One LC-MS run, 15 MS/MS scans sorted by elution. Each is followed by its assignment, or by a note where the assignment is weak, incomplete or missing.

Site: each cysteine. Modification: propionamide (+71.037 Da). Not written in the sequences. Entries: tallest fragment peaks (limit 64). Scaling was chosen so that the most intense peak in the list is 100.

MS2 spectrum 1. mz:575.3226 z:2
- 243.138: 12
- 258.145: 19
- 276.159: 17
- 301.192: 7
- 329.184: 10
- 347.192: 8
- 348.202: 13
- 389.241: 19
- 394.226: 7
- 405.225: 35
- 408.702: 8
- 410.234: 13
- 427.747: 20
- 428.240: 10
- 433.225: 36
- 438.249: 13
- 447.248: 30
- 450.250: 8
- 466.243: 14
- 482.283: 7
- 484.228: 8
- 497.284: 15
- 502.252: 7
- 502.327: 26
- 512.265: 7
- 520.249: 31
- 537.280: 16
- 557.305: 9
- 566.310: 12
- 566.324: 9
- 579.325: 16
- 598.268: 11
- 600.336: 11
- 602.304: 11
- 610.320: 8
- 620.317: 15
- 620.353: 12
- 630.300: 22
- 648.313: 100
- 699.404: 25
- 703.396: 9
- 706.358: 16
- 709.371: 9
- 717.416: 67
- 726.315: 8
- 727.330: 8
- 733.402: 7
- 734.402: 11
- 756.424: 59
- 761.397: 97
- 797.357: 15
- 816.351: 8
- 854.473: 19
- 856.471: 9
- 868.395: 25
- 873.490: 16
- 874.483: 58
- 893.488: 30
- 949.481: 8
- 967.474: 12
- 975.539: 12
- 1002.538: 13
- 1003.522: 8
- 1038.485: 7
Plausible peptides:
* [-18.0106]-EAIHSQLLEK: moderate
Fragment assignments:
258.145	y2-H2O
276.159	y2
329.184	int. SQL
389.241	y3
405.225	a4
427.747	y7^2
433.225	b4
466.243	int. IHSQ
502.327	y4
520.249	b5
566.310	parent-H2O^2
620.317	a6
630.300	b6-H2O
648.313	b6
699.404	y6-H2O
717.416	y6
733.402	a7
761.397	b7
854.473	y7
856.471	b8-H2O
874.483	b8
1003.522	b9

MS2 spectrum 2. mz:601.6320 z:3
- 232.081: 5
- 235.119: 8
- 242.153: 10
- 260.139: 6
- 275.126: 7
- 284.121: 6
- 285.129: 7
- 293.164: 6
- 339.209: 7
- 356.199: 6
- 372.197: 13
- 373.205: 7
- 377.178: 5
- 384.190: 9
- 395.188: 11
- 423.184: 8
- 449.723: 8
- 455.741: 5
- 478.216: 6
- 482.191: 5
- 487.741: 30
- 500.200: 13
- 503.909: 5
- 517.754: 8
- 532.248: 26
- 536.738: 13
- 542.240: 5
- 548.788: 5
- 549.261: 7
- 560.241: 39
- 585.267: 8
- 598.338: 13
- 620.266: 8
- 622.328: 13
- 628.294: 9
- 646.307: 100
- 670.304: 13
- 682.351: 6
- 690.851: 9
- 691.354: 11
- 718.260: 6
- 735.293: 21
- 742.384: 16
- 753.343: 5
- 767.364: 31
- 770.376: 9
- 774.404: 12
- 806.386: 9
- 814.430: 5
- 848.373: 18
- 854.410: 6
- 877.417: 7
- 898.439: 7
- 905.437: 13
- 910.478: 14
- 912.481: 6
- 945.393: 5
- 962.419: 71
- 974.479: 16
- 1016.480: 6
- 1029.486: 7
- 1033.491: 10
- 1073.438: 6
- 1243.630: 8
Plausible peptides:
* PGMHHPIQMKPADSEK: very strong
Peptide ends: one end was not made by the enzyme
Fragment assignments:
275.126	y5^2
395.188	a4
423.184	b4
449.723	b8^2
478.216	y4
500.200	int. PADSE
532.248	a5
542.240	b5-H2O
549.261	y5
560.241	b5
598.338	int. PIQMK
622.328	y11^2
628.294	y6-H2O
646.307	y6
682.351	y12-NH3^2
690.851	y12^2
691.354	y12^2+i
742.384	a7
770.376	b7
774.404	y7
898.439	b8
905.437	y8
1016.480	y9-NH3
1029.486	b9
1033.491	y9
1243.630	y11

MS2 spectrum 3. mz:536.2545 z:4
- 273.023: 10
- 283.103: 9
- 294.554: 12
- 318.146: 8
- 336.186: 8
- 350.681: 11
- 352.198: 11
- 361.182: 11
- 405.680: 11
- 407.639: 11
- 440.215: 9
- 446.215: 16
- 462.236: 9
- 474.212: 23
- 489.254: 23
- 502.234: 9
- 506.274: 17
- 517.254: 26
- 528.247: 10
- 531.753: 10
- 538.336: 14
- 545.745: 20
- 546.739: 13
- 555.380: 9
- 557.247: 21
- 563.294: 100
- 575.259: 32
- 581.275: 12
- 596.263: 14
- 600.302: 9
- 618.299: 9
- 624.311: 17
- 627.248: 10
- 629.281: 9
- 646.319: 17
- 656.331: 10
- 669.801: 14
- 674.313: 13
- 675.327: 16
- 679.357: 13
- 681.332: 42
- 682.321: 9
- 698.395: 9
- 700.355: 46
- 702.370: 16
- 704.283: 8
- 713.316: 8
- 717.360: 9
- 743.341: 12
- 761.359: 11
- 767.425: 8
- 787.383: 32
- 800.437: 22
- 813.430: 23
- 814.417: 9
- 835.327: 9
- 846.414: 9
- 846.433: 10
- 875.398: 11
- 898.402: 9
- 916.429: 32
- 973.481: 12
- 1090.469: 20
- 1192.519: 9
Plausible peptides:
* AT[-18.0106]PQHTVSFTCESHGFSPR: moderate
* ATPQHT[-18.0106]VSFTCESHGFSPR: very weak
These differ only in where the modification sits.
Fragment assignments for the leading candidate:
350.681	y6^2
446.215	int. T[-18.0106]PQH
489.254	y4-NH3
506.274	y4
517.254	b5
531.753	parent-H2O^4
545.745	y9^2
563.294	y5
596.263	y10^2
618.299	b6
669.801	y11^2
700.355	y6
713.316	y12^2
717.360	b7
787.383	y7
916.429	y8
1090.469	y9

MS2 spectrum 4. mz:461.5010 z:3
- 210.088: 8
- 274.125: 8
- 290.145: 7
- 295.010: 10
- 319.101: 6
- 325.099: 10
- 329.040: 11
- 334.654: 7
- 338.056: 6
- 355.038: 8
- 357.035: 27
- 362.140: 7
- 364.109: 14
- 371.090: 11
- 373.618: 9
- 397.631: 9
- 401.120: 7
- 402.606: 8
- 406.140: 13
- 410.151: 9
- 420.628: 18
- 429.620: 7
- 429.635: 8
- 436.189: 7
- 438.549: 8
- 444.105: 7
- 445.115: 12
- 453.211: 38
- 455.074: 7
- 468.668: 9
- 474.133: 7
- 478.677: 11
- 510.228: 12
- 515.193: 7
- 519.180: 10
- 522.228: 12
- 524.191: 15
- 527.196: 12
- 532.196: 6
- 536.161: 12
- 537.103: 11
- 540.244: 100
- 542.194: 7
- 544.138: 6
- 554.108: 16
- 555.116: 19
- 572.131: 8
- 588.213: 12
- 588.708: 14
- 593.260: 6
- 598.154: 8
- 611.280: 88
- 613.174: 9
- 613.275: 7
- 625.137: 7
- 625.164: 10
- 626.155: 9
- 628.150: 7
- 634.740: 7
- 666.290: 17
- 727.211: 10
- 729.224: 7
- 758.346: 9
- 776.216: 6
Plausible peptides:
* DGQEAAFASYDR with an iron(III) ion in place of three protons (+52.911 Da); the site is not settled: strong
Species: Homo sapiens
Fragment assignments:
290.145	y2
436.189	y3-NH3
453.211	y3
522.228	y4-H2O
540.244	y4
554.108	b5
593.260	y5-H2O
611.280	y5
625.137	b6
758.346	y6

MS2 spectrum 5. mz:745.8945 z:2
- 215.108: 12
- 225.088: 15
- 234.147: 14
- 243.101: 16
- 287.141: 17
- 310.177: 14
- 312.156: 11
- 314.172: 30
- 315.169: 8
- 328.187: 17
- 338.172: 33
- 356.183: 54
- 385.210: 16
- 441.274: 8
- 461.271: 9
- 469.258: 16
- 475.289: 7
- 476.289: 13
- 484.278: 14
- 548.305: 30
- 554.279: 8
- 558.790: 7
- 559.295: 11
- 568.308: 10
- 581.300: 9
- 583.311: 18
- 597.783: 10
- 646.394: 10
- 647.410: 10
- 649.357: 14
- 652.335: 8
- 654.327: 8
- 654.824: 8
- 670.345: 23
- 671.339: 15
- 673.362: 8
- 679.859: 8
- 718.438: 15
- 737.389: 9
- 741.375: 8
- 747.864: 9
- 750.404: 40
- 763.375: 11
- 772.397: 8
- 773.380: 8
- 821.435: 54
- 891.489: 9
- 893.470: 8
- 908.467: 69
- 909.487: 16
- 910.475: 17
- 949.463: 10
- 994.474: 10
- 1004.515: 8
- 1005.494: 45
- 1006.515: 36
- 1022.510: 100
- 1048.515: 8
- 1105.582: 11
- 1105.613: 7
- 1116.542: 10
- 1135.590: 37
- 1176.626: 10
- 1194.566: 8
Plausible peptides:
* QNINLSAPIMSRF: weak
Fragment assignments:
559.295	y10-H2O^2
568.308	y10^2
583.311	b5
652.335	b6-H2O
670.345	b6
673.362	y12-NH3^2
737.389	parent-NH3^2
741.375	b7
750.404	y6
821.435	y7
908.467	y8
1004.515	y9-NH3
1135.590	y10

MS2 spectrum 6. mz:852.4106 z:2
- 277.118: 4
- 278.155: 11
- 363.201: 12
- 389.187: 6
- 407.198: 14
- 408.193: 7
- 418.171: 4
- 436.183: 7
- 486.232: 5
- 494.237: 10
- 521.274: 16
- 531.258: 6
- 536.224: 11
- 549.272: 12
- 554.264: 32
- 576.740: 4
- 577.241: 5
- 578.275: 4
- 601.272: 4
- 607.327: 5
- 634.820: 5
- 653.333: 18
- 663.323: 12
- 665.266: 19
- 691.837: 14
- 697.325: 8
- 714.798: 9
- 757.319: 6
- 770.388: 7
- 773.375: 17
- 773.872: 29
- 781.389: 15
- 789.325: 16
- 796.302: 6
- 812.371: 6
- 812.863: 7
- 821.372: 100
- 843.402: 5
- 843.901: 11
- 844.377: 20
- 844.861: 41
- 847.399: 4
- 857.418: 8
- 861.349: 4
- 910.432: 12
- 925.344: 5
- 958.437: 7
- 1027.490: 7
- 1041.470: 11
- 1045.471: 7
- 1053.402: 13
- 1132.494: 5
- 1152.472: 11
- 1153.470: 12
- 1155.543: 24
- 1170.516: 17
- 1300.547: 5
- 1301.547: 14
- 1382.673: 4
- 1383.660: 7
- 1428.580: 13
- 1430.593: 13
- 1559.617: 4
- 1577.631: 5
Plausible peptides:
* SAYGGLQT[-18.0106]SSYLMSTR: weak
* SAYGGLQTS[-18.0106]SYLMSTR: very weak
These differ only in where the modification sits.
Species: Homo sapiens
Fragment assignments for the leading candidate:
363.201	y3
408.193	int. YLM
418.171	b5-H2O
436.183	b5
494.237	y4
521.274	a6
531.258	b6-H2O
549.272	b6
578.275	y10^2
607.327	y5
634.820	y11^2
663.323	y12^2
691.837	y13^2
770.388	y6
773.375	y14^2
773.872	y14^2+i
843.402	parent-H2O^2
843.901	parent-NH3^2
847.399	b9
857.418	y7
1027.490	y9
1155.543	y10
1382.673	y13

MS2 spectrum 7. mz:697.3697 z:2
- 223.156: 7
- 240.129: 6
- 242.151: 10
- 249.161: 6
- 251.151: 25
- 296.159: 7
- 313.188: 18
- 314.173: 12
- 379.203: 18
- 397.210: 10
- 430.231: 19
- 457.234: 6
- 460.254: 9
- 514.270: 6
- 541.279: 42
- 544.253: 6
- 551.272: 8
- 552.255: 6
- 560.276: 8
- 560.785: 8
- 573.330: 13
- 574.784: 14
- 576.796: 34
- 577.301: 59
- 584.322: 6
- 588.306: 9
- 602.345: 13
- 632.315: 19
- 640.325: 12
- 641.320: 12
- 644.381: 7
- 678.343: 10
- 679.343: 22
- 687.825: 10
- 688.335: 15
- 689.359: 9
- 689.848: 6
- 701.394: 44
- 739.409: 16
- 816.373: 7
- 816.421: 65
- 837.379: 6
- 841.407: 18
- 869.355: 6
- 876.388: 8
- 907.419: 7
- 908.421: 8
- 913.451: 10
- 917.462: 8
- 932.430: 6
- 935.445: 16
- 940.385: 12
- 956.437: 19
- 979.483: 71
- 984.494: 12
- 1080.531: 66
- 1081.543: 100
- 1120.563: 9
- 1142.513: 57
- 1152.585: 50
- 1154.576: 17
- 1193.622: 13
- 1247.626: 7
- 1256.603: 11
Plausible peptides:
* LQAPACHENLVK: very strong
Species: Homo sapiens; Peptide ends: one end was not made by the enzyme
Fragment assignments:
242.151	b2
296.159	b3-NH3
313.188	b3
457.234	y7^2
541.279	y9^2
574.784	b10^2
576.796	y10^2
602.345	y5
632.315	y11-NH3^2
739.409	y6
913.451	y7
984.494	y8
1081.543	y9
1152.585	y10
1247.626	b11

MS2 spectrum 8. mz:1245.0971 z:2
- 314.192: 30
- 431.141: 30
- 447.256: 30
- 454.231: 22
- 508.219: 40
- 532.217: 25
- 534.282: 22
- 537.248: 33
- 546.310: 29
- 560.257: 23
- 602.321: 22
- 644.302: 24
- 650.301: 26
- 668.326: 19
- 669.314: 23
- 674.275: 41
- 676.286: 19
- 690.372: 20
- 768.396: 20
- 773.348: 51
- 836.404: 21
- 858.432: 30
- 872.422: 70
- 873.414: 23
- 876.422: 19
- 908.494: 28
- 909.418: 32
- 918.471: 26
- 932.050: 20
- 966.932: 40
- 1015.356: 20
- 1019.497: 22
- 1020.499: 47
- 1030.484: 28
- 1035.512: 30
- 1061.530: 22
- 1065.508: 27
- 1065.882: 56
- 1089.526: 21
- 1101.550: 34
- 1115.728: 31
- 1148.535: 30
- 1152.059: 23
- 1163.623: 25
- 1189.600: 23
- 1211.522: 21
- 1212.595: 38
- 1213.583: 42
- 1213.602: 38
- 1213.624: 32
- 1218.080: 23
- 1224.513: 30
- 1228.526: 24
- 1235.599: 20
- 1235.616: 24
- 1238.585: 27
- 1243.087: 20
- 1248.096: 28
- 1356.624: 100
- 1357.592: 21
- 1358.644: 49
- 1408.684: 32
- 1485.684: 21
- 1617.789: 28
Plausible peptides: not identified

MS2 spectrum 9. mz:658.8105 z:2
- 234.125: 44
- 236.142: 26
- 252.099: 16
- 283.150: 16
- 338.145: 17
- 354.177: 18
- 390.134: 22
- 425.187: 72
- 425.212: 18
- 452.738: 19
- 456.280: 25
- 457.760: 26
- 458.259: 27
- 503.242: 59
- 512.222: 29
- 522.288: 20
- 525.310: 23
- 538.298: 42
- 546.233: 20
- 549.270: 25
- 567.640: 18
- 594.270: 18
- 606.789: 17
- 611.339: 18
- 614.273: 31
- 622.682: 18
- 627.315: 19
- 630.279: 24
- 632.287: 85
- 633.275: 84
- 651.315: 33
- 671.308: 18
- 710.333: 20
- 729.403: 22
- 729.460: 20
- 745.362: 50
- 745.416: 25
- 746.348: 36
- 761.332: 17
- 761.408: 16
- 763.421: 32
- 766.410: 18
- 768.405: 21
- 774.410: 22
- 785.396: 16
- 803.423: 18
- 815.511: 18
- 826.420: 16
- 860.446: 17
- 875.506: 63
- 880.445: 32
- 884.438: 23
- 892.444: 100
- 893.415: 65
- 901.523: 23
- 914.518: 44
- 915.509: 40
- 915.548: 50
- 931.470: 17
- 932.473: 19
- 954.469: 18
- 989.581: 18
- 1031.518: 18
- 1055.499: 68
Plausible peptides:
* NFYFLEMNT[-18.0106]R: strong
Species: Homo sapiens
Fragment assignments:
234.125	a2
425.187	b3
503.242	y4
614.273	y5-H2O
632.287	y5
745.362	y6
892.444	y7
1055.499	y8

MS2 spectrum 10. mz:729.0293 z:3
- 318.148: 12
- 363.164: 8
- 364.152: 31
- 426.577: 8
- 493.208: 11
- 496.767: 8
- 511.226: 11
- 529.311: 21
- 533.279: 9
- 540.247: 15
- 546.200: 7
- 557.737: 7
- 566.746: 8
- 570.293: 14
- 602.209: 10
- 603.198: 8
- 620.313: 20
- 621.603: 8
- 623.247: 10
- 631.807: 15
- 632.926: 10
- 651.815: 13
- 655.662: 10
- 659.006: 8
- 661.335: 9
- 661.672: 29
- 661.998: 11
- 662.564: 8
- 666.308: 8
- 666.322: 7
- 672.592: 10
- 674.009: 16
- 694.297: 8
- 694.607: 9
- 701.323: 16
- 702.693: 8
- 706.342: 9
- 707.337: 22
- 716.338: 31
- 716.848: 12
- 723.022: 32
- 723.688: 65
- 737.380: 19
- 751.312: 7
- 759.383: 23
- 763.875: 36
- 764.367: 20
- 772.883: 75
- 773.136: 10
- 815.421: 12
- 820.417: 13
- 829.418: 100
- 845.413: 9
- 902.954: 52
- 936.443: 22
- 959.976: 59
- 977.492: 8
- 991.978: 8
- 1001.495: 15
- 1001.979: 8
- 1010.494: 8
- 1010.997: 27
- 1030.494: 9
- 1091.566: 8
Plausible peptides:
* NAPLHSPPSEHYTIIFNTF: very strong
Peptide ends: one end was not made by the enzyme
Fragment assignments:
363.164	y3-H2O
364.152	y3-NH3
533.279	b5
620.313	b6
707.337	b13-H2O^2
716.338	b13^2
723.022	parent-H2O^3
737.380	y6-NH3
763.875	b14-H2O^2
764.367	b14-NH3^2
772.883	b14^2
820.417	b15-H2O^2
829.418	b15^2
902.954	b16^2
959.976	b17^2
991.978	y17-NH3^2
1001.495	y8-NH3
1001.979	b18-NH3^2
1010.494	b18^2
1030.494	b10

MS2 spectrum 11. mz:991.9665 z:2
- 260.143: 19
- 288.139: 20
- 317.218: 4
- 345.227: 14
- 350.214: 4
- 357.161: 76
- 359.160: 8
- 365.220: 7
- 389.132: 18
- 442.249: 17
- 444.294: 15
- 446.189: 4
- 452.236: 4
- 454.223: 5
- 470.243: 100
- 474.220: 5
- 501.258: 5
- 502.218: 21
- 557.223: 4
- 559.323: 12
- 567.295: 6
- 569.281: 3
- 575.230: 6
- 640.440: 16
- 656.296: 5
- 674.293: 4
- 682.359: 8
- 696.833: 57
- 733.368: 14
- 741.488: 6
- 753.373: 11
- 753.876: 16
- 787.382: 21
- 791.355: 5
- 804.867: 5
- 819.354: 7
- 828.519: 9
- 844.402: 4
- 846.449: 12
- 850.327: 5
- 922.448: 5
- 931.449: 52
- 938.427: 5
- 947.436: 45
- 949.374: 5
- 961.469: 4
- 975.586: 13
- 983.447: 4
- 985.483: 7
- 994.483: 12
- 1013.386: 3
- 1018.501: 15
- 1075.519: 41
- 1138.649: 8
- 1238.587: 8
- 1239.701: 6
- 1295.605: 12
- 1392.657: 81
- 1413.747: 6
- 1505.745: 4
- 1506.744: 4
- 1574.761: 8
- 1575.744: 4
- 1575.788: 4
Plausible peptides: no confident match

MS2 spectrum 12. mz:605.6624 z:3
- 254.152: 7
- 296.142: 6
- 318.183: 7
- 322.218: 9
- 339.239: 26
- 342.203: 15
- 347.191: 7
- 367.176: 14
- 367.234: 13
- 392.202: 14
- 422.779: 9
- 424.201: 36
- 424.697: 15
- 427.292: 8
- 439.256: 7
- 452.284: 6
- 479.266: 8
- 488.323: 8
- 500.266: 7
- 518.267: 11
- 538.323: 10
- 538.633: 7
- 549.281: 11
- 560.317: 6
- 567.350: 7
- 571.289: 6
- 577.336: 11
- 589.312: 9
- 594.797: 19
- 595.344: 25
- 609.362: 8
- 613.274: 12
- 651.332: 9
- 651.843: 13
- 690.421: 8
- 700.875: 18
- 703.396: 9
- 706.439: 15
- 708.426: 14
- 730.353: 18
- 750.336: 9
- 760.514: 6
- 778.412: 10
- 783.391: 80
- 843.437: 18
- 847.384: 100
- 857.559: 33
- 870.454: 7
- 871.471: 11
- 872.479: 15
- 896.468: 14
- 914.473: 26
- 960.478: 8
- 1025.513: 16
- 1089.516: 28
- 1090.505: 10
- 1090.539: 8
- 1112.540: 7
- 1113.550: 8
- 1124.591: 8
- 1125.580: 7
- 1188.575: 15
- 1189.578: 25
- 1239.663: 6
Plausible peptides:
* FLGPVIVEIPHFGSM[+15.9949]R: very strong
Species: Homo sapiens; Peptide ends: one end was not made by the enzyme
Fragment assignments:
254.152	int. GPV
318.183	b3
342.203	int. IVE
367.234	int. LGPV
392.202	y7-CH4SO^2
424.201	y7^2
439.256	int. VEIP
538.323	int. PVIVE
549.281	y5-CH4SO
594.797	y10^2
613.274	y5
651.332	y11^2
700.875	y12^2
750.336	y6
783.391	y7-CH4SO
847.384	y7
960.478	y8
1025.513	y9-CH4SO
1089.516	y9
1124.591	y10-CH4SO
1188.575	y10

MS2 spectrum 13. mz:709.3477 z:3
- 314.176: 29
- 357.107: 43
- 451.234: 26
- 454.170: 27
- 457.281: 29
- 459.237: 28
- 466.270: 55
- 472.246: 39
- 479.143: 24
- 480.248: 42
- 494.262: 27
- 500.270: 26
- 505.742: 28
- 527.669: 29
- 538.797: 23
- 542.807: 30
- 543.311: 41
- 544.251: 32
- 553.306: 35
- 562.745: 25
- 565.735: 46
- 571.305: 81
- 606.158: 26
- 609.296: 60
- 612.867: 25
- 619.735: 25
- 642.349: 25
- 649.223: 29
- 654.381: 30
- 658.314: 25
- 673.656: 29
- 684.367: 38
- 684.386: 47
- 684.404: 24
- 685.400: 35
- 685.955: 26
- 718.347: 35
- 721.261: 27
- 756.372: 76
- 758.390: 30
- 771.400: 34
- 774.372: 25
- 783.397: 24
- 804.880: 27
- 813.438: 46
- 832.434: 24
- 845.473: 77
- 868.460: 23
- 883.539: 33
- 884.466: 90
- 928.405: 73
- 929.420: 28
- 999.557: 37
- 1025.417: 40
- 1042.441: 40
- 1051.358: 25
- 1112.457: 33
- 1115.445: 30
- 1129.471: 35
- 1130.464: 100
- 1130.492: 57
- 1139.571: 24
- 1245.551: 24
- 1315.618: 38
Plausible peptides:
* VTEQLIEAISNGDFESYT[-18.0106]K: weak
* VTEQLIEAISNGDFES[-18.0106]YTK: very weak
* VTEQLIEAISNGD[-18.0106]FESYTK: very weak
These differ only in where the modification sits.
Species: Homo sapiens
Fragment assignments for the leading candidate:
480.248	y4
543.311	a5
553.306	b5-H2O
571.305	b5
609.296	y5
684.386	b6
813.438	b7
884.466	b8
928.405	y8
1025.417	y9-NH3
1042.441	y9
1112.457	y10-NH3
1129.471	y10

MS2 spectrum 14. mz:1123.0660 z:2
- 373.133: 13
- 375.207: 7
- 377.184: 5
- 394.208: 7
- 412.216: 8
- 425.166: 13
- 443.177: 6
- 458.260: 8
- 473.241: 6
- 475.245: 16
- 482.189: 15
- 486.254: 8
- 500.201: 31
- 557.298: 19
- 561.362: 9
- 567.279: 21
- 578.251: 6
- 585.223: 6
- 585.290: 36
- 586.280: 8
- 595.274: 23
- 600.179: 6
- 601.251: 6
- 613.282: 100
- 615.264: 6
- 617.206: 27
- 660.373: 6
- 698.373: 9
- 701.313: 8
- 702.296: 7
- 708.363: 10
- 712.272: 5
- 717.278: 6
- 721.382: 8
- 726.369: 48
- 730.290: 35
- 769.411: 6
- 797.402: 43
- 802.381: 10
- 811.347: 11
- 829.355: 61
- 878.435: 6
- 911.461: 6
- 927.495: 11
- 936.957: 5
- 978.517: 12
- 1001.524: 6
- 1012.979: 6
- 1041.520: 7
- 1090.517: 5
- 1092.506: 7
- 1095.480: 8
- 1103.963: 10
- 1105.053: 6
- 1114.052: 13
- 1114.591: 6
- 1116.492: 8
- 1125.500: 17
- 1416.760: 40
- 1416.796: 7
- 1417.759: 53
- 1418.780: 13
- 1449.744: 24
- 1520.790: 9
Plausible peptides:
* EDEQDLVPLEVTGVVFHYR: moderate
Fragment assignments:
373.133	int. DEQ
475.245	y3
600.179	b5-NH3
617.206	b5
702.296	a6
712.272	b6-H2O
721.382	y5
730.290	b6
811.347	b7-H2O
829.355	b7
927.495	y16-H2O^2
978.517	y8
1114.052	parent-H2O^2
1416.760	y12
1417.759	y12+i

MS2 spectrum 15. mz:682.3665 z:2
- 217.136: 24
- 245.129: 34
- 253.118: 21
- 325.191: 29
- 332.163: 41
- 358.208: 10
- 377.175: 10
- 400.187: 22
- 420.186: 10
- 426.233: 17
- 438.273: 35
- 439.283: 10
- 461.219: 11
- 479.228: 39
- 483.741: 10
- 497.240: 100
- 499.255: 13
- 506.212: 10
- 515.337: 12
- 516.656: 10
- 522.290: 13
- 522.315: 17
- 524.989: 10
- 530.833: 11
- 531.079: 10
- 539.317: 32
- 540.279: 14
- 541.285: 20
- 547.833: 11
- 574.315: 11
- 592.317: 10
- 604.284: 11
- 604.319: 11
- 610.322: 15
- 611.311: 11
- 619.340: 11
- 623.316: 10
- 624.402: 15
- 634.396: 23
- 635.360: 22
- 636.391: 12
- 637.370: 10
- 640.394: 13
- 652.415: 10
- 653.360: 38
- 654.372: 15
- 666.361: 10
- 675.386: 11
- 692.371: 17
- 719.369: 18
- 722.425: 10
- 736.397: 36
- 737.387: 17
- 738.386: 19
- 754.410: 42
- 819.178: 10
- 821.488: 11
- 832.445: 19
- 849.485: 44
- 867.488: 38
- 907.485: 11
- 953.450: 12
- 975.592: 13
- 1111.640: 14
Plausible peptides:
* TNPLNITLPFSF: very strong
Species: Homo sapiens; Peptide ends: one end was not made by the enzyme
Fragment assignments:
253.118	y2
332.163	int. PFS
400.187	y3
426.233	b4
438.273	int. PLNI
479.228	y4-H2O
497.240	y4
539.317	int. PLNIT
540.279	b5
592.317	y5-H2O
610.322	y5
653.360	b6
736.397	b7-H2O
737.387	b7-NH3
754.410	b7
849.485	b8-H2O
867.488	b8

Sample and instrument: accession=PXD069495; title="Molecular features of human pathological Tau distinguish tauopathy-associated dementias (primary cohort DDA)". Derived from Homo sapiens. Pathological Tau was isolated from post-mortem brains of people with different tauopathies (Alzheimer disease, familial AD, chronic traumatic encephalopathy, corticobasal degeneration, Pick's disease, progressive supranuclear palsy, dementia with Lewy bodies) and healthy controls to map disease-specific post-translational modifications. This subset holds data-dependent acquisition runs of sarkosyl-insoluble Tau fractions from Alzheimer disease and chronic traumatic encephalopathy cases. Sample conditions: material: cerebral cortex; clinical group: chronic traumatic encephalopathy; extract: sarkosyl-insoluble fraction. Digested with trypsin. Tandem mass spectra were obtained on timsTOF Pro.